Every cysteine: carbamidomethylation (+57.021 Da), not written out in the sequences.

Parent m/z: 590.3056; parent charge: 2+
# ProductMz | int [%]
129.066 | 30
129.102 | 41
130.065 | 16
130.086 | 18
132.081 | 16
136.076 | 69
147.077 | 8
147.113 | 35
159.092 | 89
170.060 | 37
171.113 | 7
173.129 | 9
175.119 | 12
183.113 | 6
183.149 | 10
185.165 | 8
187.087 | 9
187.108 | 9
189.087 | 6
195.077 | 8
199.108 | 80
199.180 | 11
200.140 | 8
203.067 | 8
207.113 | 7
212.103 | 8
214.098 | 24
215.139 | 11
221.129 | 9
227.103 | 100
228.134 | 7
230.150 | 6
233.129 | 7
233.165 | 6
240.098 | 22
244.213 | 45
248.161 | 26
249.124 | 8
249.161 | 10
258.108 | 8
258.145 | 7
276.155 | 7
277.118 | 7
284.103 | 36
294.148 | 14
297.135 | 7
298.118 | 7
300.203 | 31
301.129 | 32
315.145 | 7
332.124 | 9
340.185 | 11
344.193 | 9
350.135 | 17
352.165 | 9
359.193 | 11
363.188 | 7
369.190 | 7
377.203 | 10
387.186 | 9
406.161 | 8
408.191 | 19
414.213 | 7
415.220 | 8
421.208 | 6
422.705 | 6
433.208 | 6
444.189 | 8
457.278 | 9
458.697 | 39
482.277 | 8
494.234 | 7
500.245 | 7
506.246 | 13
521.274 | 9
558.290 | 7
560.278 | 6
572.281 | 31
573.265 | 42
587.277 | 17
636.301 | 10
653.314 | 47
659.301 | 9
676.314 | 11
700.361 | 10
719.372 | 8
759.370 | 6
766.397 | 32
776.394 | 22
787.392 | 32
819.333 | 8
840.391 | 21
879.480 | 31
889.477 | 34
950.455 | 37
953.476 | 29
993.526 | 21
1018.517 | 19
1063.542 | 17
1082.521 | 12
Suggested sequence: WNLIFEETK 99%
PTMs: none
Elemental formula: C56H82N12O16
Theoretical neutral mass: 1178.5972 Da
Mass error: -0.4 ppm
Matched intensity: 26%
Bonds covered: 8 of 8
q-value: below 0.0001
Source protein: Spatacsin C-terminal domain-containing protein (EHI_074150, C4M304)
Residues: 1450-1458
Measured neutral mass: 1178.597 Da
Order taken from the database: none
Annotated peaks:
159.092	Imm-W
653.314	y5
129.102	y1-18
284.103	b2-17
147.113	y1
301.129	b2
766.397	y6
879.480	y7
248.161	y2
993.526	y8
130.086	y1-17
506.246	y4
359.193	y3-18
377.203	y3
406.161	FEE internal
414.213	b3
230.150	y2-18
Probably mixed in: EQFSDVLYSISHSEK [z=3] - b2 258.108, y2 276.155, y3 363.188, y4 500.245, y5 587.277, y6 700.361, y7 787.392, y8 950.455, y9 1063.542

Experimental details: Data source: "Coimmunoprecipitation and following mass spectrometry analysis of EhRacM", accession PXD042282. Taxon: Entamoeba histolytica HM-1:IMSS. Sample conditions: strain: HM-1:IMSS; material: trophozoites; genotype: HA-EhRacM overexpression; treatment: DSP crosslinking; medium: BIS medium; extract: anti-HA co-immunoprecipitation eluate. Cleaved with trypsin. Spectrometer: Orbitrap Fusion Lumos.